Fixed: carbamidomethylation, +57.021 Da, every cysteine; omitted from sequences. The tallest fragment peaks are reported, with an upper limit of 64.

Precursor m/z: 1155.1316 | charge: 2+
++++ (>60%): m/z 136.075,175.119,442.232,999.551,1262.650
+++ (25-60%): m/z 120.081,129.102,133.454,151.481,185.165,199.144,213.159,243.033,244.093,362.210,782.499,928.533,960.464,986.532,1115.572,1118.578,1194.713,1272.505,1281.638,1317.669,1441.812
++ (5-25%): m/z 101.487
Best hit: VINDIADQTNLLALNAAIEAAR
Probability correct: 60%
Precursor neutral mass: 2308.249 Da
Peak labels:
* 175.119 = y1
* 185.165 = a2
* 213.159 = b2
* 442.232 = b4
* 928.533 = y9
* 999.551 = y10

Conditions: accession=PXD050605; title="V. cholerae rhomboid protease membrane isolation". The sample was obtained from Vibrio cholerae O1 biovar El Tor str. N16961. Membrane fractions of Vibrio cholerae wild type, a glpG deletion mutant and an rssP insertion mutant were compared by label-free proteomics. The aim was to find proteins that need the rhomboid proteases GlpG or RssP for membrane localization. Conditions of this sample: strain: N16961; material: membrane fraction; fraction: gel band 10. Protease: trypsin. The spectra were recorded on Orbitrap Fusion Lumos.